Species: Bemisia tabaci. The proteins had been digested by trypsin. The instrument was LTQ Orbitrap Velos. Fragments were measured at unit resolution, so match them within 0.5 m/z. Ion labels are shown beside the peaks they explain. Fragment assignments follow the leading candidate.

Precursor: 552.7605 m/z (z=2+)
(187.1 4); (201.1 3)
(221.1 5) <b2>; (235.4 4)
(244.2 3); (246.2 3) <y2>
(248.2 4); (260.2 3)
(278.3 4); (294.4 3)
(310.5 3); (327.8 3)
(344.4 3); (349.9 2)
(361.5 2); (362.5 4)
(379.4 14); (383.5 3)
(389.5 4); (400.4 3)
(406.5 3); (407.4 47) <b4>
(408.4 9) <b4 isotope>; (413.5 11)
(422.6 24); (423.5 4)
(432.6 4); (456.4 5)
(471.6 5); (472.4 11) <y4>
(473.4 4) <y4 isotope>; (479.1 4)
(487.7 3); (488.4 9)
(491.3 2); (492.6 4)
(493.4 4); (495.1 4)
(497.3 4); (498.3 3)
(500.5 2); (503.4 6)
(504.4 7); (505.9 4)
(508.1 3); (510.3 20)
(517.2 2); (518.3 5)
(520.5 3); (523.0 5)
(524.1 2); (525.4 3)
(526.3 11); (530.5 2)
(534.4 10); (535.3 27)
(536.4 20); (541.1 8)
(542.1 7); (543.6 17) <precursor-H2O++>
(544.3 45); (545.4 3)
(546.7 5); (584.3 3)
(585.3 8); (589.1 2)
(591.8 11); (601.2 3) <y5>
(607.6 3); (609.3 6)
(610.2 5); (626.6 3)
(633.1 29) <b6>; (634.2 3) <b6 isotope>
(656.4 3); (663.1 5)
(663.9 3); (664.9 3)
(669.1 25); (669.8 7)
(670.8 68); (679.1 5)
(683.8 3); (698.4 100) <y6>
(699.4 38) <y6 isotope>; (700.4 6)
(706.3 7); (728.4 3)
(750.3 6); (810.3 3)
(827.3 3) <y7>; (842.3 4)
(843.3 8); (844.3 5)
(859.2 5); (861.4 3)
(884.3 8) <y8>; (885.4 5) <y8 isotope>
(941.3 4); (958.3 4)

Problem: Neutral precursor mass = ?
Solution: 1103.506 Da. Working: subtract the proton mass 1.00728 from the m/z, then multiply by 2.

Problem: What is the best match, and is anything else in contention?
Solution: YGGEPEPEVK (fairly confident)

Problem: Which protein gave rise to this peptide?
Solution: non-specific serine/threonine protein kinase (BEMITA_LOCUS13833, A0A9P0AP93), residues 2038 to 2047.

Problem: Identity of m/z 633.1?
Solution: Peak at m/z 633.1, assigned b6: the first 6 residues (YGGEPE), charge 1+.

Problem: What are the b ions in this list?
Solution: b2, b4 and b6.

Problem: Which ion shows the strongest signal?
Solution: Assignment for m/z 698.4: y6, i.e. the last 6 residues (PEPEVK), charge 1+.